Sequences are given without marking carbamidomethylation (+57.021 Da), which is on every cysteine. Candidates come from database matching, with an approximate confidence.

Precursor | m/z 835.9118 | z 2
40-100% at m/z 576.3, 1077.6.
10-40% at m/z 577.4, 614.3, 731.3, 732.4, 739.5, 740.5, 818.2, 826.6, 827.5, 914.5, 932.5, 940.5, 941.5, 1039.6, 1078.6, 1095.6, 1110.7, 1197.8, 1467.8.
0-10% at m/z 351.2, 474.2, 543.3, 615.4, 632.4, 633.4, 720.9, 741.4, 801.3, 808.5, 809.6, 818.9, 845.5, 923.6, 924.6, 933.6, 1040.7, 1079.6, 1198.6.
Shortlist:
1. [Formyl]-NAFLSAVNSYPQFGK, probability 85%
Calculated monoisotopic mass: 1669.8100 Da
Cleavages seen: 9 of 14
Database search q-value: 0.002
Measured neutral mass: 1669.809 Da
Order not fixed by the main ion series: N1-L4, P11-Q12, G14-K15
Interpreted peaks: y5 (576.3); b10-H2O (1077.6); y5 iso1 (577.4); y8 (940.5); b9 (932.5); b6-H2O (614.3); y6 (739.5); y7 (826.6); y8 iso1 (941.5); y9 (1039.6); b13 (1467.8); y10 (1110.7); y6 iso1 (740.5); y11 (1197.8); b9-H2O (914.5); b10 (1095.6); y11 iso1 (1198.6); b6 (632.4); b9 iso1 (933.6); b8 (845.5); y7-H2O (808.5); b5-H2O (543.3); y9 iso1 (1040.7); b4 (474.2); y3 (351.2); y8-NH3 (923.6)

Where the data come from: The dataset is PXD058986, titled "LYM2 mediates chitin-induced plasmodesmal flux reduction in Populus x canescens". Origin (species): Populus tremula x Populus alba. Sample details: strain: INRA 717-1B4; material: leaf; extract: chitin bead affinity pull-down, SDS-PAGE gel slice in-gel tryptic digest. The proteins had been digested by trypsin. Instrument = LTQ Orbitrap Velos. Fragment tolerance: 0.5 m/z.